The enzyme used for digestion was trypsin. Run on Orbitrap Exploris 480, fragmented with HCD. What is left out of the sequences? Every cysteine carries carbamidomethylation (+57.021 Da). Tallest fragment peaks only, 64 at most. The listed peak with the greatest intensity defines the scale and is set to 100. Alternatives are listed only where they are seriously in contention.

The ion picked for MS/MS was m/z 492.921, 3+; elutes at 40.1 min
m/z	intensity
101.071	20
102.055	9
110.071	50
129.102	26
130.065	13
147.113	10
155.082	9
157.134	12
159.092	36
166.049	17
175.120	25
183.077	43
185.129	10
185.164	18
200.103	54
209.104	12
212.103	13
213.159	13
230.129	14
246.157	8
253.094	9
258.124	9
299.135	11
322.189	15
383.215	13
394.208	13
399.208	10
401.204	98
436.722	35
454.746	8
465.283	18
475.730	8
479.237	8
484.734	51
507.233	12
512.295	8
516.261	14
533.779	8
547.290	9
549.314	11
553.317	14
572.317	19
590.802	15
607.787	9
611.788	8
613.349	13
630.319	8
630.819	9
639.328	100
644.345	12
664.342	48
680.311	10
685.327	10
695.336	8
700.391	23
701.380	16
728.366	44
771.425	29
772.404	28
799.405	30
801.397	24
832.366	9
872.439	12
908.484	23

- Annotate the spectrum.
  * 175.120 = y1
* 246.157 = y2
* 383.215 = y3
* 553.317 = y5
* 700.391 = y6
* 771.425 = y7
* 908.484 = y8
* 454.746 = y8^2
* 533.779 = y10^2
* 590.802 = y11^2
* 639.328 = y12^2
* 200.103 = b2
* 630.319 = y12-H2O^2
* 630.819 = y12-NH3^2
* 183.077 = b2-NH3
* 607.787 = b12-NH3^2
* 299.135 = int(PNS)
* 322.189 = int(IHA)
* 507.233 = int(PNSAH)
* 101.071 = Q immonium
* 110.071 = H immonium

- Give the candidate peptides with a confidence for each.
  AQPNSAHAFGIHAR
Match probability: 99%

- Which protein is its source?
  Methionine lyase (pRL110363, Q1M623, Rhizobium johnstonii), residues 349 to 362; it is shared, with other genes numbering 15.

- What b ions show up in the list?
  b2.

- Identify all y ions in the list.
  y1, y2, y3, y5, y6, y7, y8, y10, y11 and y12.

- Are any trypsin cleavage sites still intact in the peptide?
  No missed cleavages.